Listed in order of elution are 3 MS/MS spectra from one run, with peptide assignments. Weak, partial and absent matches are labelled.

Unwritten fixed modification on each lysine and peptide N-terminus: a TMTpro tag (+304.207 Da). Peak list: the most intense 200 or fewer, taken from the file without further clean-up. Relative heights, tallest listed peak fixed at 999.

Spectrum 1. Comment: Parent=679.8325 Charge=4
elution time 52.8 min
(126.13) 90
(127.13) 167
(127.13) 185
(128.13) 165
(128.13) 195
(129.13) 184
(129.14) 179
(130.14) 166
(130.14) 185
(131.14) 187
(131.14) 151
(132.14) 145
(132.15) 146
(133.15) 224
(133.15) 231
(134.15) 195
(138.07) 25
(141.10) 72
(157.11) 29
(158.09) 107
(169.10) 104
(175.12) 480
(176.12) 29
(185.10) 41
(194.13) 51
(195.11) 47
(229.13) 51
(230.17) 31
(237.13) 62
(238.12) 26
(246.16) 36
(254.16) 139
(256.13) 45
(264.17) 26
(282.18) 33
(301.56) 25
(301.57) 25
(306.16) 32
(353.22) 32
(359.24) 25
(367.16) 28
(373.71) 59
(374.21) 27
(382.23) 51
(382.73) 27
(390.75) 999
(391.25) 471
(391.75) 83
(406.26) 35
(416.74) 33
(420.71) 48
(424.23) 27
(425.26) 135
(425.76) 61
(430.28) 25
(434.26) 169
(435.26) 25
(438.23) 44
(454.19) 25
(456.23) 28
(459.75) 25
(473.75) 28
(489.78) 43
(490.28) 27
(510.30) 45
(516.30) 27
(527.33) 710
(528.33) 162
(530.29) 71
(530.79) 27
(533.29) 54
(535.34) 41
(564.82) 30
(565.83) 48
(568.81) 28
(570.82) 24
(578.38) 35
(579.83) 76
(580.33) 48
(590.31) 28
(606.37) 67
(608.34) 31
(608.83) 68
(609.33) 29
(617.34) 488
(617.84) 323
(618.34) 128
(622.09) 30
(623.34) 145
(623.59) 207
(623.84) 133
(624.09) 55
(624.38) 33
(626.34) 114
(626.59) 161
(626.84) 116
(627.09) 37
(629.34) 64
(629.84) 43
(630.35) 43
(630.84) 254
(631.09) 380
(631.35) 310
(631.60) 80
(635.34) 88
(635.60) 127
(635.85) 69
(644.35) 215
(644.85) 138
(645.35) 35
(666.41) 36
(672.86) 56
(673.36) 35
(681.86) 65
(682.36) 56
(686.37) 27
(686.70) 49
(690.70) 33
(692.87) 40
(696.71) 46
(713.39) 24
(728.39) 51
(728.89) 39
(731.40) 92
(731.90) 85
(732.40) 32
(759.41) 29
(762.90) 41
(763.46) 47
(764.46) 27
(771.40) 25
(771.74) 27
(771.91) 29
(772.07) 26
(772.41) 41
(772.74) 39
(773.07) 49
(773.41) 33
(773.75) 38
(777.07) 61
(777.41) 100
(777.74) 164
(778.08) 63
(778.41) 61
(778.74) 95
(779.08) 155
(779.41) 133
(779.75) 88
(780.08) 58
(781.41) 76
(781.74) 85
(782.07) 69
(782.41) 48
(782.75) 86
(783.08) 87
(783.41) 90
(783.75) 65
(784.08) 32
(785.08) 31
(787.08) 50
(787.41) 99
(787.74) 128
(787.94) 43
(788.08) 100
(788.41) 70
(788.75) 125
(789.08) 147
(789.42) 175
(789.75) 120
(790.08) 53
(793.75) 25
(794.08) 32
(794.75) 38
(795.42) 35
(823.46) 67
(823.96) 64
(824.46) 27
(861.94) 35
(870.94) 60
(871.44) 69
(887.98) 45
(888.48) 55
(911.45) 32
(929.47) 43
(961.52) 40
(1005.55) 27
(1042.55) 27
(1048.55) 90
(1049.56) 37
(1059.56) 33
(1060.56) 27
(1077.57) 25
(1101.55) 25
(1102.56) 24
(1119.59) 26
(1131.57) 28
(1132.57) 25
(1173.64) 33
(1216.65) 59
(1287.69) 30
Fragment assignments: y1 (175.12), y2 (246.16), y3 (359.24), y4 (430.28), y5 (527.33), y5(2+) (264.17), y7(2+) (390.75), b1 (434.26), y1-H2O (157.11), y1-NH3 (158.09), y2-NH3 (229.13), y5-NH3 (510.30), y6-NH3 (666.41), y7-NH3 (763.46), y7-NH3(2+) (382.23), y8-H2O (929.47), y8-H3PO4(2+) (425.26), y9-H3PO4(2+) (489.78), y10-H3PO4(2+) (533.29), y11-H3PO4(2+) (568.81), y12-H3PO4(2+) (617.34), y13-H3PO4(2+) (681.86), y14-H3PO4(2+) (731.40), y15-H3PO4(2+) (787.94), y16-H3PO4(2+) (823.46), y17-H3PO4(2+) (887.98), b3-H3PO4 (590.31), b4-H3PO4(2+) (373.71), b5-H3PO4(2+) (438.23), b6-H3PO4(2+) (473.75), b7-H3PO4(2+) (530.29), b8-H3PO4(2+) (579.83), b9-H3PO4 (1287.69), b9-H3PO4(2+) (644.35), b10-H3PO4(2+) (692.87), b11-H3PO4(2+) (728.39), b12-H3PO4(2+) (771.91), a1 (406.26), int. PA-CO (141.10), int. PA (169.10), int. PAS-H2O (238.12), int. PR (254.16), int. PAS (256.13), int. PAL (282.18), int. PALA (353.22), int. PRPAL (535.34), int. PRPALA (606.37), reporter ion (126.13), reporter ion (127.13), reporter ion (127.13), reporter ion (128.13), reporter ion (128.13), reporter ion (129.13), reporter ion (129.14), reporter ion (130.14), reporter ion (130.14), reporter ion (131.14), reporter ion (131.14), reporter ion (132.14), reporter ion (132.15), reporter ion (133.15), reporter ion (133.15), reporter ion (134.15), y1 iso1 (176.12), b4-H3PO4(2+) iso1 (374.21), y7-NH3(2+) iso1 (382.73), y7(2+) iso1 (391.25), y7(2+) iso2 (391.75), y8-H3PO4(2+) iso1 (425.76), b1 iso1 (435.26), y9-H3PO4(2+) iso1 (490.28), y5 iso1 (528.33), b7-H3PO4(2+) iso1 (530.79), b8-H3PO4(2+) iso1 (580.33), y12-H3PO4(2+) iso1 (617.84), y12-H3PO4(2+) iso2 (618.34), b9-H3PO4(2+) iso1 (644.85), b9-H3PO4(2+) iso2 (645.35), y13-H3PO4(2+) iso1 (682.36), b11-H3PO4(2+) iso1 (728.89), y14-H3PO4(2+) iso1 (731.90), y14-H3PO4(2+) iso2 (732.40), y7-NH3 iso1 (764.46), b12-H3PO4(2+) iso1 (772.41), y16-H3PO4(2+) iso1 (823.96), y16-H3PO4(2+) iso2 (824.46), y17-H3PO4(2+) iso1 (888.48)
Potential peptides:
1. ES(ph)SREALVEPASES(ph)PRPALAR | 0.55
2. ESS(ph)REALVEPASES(ph)PRPALAR | 0.40
From protein: Na(+)/H(+) exchange regulatory cofactor NHE-RF1 (Nherf1, P70441)
Neutral mass: 2715.301 Da

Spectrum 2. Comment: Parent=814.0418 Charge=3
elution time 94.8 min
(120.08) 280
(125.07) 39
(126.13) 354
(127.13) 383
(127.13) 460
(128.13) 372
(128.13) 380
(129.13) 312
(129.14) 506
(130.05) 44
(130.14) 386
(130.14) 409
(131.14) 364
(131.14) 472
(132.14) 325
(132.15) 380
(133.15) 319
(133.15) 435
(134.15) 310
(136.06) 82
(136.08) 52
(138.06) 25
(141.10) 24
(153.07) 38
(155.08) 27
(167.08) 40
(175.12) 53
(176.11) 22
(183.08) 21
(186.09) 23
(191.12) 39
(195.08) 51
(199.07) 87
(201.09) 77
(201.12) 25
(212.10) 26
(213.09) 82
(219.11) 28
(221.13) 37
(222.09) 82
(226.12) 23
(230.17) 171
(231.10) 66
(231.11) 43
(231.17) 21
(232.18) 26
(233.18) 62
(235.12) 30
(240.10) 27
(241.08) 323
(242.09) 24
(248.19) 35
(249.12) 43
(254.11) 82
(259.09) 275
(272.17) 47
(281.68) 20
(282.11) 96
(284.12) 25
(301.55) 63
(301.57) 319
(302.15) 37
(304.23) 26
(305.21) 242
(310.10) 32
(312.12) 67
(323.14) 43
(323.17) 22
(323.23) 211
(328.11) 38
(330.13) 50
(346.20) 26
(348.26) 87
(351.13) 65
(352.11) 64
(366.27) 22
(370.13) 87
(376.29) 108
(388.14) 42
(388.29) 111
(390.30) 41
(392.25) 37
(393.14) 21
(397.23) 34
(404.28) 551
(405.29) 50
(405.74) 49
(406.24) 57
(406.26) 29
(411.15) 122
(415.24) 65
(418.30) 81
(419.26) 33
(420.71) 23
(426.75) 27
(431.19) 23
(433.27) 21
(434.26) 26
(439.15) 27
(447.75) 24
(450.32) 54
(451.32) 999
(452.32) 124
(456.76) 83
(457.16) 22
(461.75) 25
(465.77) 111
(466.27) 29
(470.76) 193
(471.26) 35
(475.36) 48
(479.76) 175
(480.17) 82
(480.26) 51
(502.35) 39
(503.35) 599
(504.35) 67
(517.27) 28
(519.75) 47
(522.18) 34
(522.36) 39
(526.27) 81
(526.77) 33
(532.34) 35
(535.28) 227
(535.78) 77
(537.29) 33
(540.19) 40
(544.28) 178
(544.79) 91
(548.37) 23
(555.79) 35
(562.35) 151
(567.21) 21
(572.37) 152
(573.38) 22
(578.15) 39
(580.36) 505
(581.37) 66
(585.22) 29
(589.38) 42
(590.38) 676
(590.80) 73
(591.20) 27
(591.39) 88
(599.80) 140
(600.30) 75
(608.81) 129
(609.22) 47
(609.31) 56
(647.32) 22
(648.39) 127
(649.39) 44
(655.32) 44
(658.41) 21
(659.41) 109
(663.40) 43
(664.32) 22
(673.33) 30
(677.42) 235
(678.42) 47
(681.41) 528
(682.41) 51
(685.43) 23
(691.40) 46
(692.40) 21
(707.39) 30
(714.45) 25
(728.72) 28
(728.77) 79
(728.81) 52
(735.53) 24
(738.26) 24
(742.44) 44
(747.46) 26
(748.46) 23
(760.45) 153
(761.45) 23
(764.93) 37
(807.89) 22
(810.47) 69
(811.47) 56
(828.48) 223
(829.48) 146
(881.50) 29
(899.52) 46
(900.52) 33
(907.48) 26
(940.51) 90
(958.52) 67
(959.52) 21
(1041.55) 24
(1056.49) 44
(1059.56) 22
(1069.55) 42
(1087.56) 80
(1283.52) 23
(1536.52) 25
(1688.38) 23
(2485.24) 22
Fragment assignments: y1 (451.32), y2 (580.36), y3 (681.41), y4 (828.48), y5 (899.52), b1 (404.28), b2 (503.35), b3 (590.38), b4 (677.42), b8 (1283.52), y2-H2O (562.35), y2-H2O(2+) (281.68), y3-H2O (663.40), y4-H2O (810.47), y4-H2O(2+) (405.74), y5-H2O (881.50), b3-H2O (572.37), b4-H2O (659.41), b5-H3PO4 (760.45), b7-H3PO4 (1056.49), a1 (376.29), a2 (475.36), int. EA-H2O (183.08), int. AF-CO (191.12), int. EA (201.09), int. TE-H2O (213.09), int. AF (219.11), int. FT-CO (221.13), int. TE (231.10), int. FT-H2O (231.11), int. EE-H2O (241.08), int. FT (249.12), int. EE (259.09), int. EEA-H2O (312.12), int. EEA (330.13), int. EEE-H2O (370.13), int. EEE (388.14), immonium F (120.08), whole tag (305.21), reporter ion (126.13), reporter ion (127.13), reporter ion (127.13), reporter ion (128.13), reporter ion (128.13), reporter ion (129.13), reporter ion (129.14), reporter ion (130.14), reporter ion (130.14), reporter ion (131.14), reporter ion (131.14), reporter ion (132.14), reporter ion (132.15), reporter ion (133.15), reporter ion (133.15), reporter ion (134.15), int. EE-H2O iso1 (242.09), b1 iso1 (405.29), y1 iso1 (452.32), b2 iso1 (504.35), b3-H2O iso1 (573.38), y2 iso1 (581.37), b3 iso1 (591.39), b4 iso1 (678.42), y3 iso1 (682.41), b5-H3PO4 iso1 (761.45), y4-H2O iso1 (811.47), y4 iso1 (829.48), y5 iso1 (900.52)
Potential peptides:
1. VVSST(ph)S(ph)EEEEAFTEK | 0.95
Bond coverage: 10 of 14
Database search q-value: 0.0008
From protein: Oxidation resistance protein 1 (Oxr1, Q4KMM3)
Neutral mass: 2439.104 Da

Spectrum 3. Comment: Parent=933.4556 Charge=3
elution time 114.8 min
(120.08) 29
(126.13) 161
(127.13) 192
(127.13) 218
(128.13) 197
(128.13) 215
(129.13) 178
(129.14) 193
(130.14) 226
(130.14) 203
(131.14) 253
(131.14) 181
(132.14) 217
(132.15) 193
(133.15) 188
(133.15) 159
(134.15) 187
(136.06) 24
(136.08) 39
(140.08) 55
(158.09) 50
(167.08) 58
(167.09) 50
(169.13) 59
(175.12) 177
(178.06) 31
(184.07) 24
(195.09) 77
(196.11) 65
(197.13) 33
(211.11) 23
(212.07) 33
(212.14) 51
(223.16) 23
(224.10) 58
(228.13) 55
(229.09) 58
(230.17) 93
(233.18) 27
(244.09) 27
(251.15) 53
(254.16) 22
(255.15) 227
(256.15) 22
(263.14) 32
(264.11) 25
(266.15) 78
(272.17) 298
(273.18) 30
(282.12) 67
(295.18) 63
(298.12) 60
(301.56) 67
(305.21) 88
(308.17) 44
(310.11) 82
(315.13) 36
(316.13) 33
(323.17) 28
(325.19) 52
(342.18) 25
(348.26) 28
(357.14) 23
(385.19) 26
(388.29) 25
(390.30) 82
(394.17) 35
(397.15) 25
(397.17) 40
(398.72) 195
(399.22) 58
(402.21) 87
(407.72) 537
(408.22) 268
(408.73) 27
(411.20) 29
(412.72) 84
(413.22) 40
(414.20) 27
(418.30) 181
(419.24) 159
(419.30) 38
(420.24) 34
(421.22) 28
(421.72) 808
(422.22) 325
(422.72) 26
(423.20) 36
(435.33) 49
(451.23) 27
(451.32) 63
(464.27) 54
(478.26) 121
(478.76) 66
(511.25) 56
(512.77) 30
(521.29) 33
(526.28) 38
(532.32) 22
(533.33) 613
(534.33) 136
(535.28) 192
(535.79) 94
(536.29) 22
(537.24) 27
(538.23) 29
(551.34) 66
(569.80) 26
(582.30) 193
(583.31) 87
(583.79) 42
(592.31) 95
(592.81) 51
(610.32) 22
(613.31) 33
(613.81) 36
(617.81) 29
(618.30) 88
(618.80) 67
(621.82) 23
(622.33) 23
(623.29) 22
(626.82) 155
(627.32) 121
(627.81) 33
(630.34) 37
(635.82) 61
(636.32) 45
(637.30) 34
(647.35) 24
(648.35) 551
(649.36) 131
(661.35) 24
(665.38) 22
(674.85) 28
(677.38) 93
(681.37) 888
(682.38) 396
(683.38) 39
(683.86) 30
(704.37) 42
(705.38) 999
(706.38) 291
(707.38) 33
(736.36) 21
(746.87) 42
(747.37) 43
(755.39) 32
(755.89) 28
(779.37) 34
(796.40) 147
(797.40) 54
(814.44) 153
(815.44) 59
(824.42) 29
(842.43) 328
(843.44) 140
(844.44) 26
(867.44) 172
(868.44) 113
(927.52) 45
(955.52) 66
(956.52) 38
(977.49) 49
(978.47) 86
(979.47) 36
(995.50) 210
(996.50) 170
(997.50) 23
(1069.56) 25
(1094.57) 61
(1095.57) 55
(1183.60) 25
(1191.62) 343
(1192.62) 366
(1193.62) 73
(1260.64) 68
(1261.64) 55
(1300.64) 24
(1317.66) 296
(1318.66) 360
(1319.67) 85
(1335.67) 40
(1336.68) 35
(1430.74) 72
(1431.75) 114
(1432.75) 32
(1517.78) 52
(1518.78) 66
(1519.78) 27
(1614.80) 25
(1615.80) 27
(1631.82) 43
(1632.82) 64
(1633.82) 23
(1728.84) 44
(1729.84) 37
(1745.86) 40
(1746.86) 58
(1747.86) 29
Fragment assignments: y1 (175.12), y2 (272.17), y3 (419.24), y4 (582.30), y5 (681.37), y6 (796.40), y7 (867.44), y8 (995.50), y9 (1094.57), y10 (1191.62), b1 (418.30), b2 (533.33), b3 (648.35), b4 (705.38), b5 (842.43), b5(2+) (421.72), b6 (955.52), b6(2+) (478.26), b7 (1069.56), b7(2+) (535.28), b8 (1183.60), b8(2+) (592.31), b9(2+) (635.82), y1-NH3 (158.09), y2-H2O (254.16), y2-NH3 (255.15), y3-NH3 (402.21), y6-NH3 (779.37), y8-H2O (977.49), y8-NH3 (978.47), y11-H3PO4 (1260.64), y12-H3PO4 (1317.66), y13-H3PO4 (1430.74), y14-H3PO4 (1517.78), y15-H3PO4 (1631.82), y16-H3PO4 (1745.86), b3-H2O (630.34), b5-H2O (824.42), b5-H2O(2+) (412.72), b7-H2O(2+) (526.28), b8-NH3(2+) (583.79), b9-H2O(2+) (626.82), b12-H3PO4(2+) (755.39), a1 (390.30), a4 (677.38), a5 (814.44), a6 (927.52), int. GH-CO (167.09), int. PV-CO (169.13), int. GH (195.09), int. PV (197.13), int. HL-CO (223.16), int. LN (228.13), int. NN (229.09), int. HL (251.15), int. VY (263.14), int. NNS-H2O (298.12), int. GHL (308.17), int. DGH (310.11), int. QAD (315.13), int. NNS (316.13), int. PVQ (325.19), int. LNN (342.18), int. VQAD (414.20), int. DGHL (423.20), int. PVQAD (511.25), int. PVQADV (610.32), immonium F (120.08), immonium Y (136.08), whole tag (305.21), reporter ion (126.13), reporter ion (127.13), reporter ion (127.13), reporter ion (128.13), reporter ion (128.13), reporter ion (129.13), reporter ion (129.14), reporter ion (130.14), reporter ion (130.14), reporter ion (131.14), reporter ion (131.14), reporter ion (132.14), reporter ion (132.15), reporter ion (133.15), reporter ion (133.15), reporter ion (134.15), y2-NH3 iso1 (256.15), y2 iso1 (273.18), b5-H2O(2+) iso1 (413.22), b1 iso1 (419.30), y3 iso1 (420.24), b5(2+) iso1 (422.22), b5(2+) iso2 (422.72), b6(2+) iso1 (478.76), b2 iso1 (534.33), b7(2+) iso1 (535.79), b7(2+) iso2 (536.29), y4 iso1 (583.31), b8(2+) iso1 (592.81), b9-H2O(2+) iso1 (627.32), b9(2+) iso1 (636.32), b3 iso1 (649.36), y5 iso1 (682.38), y5 iso2 (683.38), b4 iso1 (706.38), b4 iso2 (707.38), b12-H3PO4(2+) iso1 (755.89), y6 iso1 (797.40), a5 iso1 (815.44), b5 iso1 (843.44), b5 iso2 (844.44), y7 iso1 (868.44), b6 iso1 (956.52), y8-NH3 iso1 (979.47), y8 iso1 (996.50), y8 iso2 (997.50), y9 iso1 (1095.57), y10 iso1 (1192.62), y10 iso2 (1193.62), y11-H3PO4 iso1 (1261.64), y12-H3PO4 iso1 (1318.66), y12-H3PO4 iso2 (1319.67), y13-H3PO4 iso1 (1431.75), y13-H3PO4 iso2 (1432.75), y14-H3PO4 iso1 (1518.78), y14-H3PO4 iso2 (1519.78), y15-H3PO4 iso1 (1632.82), y15-H3PO4 iso2 (1633.82), y16-H3PO4 iso1 (1746.86), y16-H3PO4 iso2 (1747.86)
Potential peptides:
1. LDDGHLNNSLGS(ph)PVQADVYFPR | 0.95
Bond coverage: 19 of 21
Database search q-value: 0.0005
Neutral mass: 2797.345 Da

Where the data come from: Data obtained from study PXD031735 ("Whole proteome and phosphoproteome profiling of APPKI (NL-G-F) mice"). Derived from Mus musculus. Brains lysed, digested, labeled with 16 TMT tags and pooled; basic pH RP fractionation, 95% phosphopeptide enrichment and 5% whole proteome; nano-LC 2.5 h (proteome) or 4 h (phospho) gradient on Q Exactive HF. Recorded for this sample: material: brain. The sample was digested using trypsin. Instrument: Q Exactive HF (fragmentation by HCD).